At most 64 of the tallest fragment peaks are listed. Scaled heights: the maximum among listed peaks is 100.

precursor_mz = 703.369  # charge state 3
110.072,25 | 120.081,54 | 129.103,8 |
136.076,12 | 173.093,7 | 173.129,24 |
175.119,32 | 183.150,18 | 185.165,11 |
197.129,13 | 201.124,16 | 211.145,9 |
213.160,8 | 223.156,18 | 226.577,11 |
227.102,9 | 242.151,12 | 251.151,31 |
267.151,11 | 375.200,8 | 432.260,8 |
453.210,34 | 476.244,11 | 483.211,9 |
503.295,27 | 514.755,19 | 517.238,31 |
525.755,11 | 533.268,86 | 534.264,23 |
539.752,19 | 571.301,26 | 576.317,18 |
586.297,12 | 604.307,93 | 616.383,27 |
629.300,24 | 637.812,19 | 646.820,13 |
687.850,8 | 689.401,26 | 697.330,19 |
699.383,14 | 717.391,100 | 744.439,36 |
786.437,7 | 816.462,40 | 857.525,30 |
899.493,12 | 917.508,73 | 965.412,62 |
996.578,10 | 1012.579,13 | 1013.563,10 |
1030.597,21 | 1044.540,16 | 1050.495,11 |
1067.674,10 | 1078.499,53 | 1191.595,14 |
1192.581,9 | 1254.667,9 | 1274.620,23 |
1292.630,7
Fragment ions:
| m/z | ion |
|---|---|
| 175.119 | y1 +R |
| 375.200 | y3 +AE |
| 476.244 | y4 +T |
| 533.268 | y5 +G |
| 604.307 | y6 +A |
| 717.391 | y7 +I |
| 816.462 | y8 +V |
| 917.508 | y9 +T |
| 1030.597 | y10 +L |
| 251.151 | b2 +HL |
| 453.210 | b4 +SD |
| 697.330 | b6 +PF |
| 965.412 | b9 +GNN[Ammonia-loss] |
| 483.211 | b9++ |
| 1078.499 | b10 +L |
| 539.752 | b10++ |
| 1191.595 | b11 +L |
| 1292.630 | b12 +T |
| 646.820 | b12++ |
| 586.297 | y6-H2O |
| 699.383 | y7-H2O |
| 899.493 | y9-H2O |
| 1012.579 | y10-H2O |
| 1013.563 | y10-NH3 |
| 1274.620 | b12-H2O |
| 637.812 | b12-H2O++ |
| 223.156 | a2 |
| 173.093 | TA internal |
| 173.129 | LS-CO internal |
| 185.165 | VI-CO internal |
| 201.124 | LS internal |
| 213.160 | VI internal |
| 242.151 | IAG internal |
| 110.072 | Imm-H |
| 120.081 | Imm-F |
Interpretation: HLSDPFGNN[Ammonia-loss]LLTVIAGTAER, very low; else HLSDPFGN[Ammonia-loss]NLLTVIAGTAER, very low
The site of the modification is ambiguous.

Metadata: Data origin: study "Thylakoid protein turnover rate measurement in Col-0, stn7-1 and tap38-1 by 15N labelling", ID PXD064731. The biological material was derived from Arabidopsis thaliana. Sample details: strain: Col-0; genotype: wild type; treatment: 15N metabolic labelling. The digesting enzyme was trypsin. Instrument and fragmentation method: Orbitrap Exploris 240, HCD.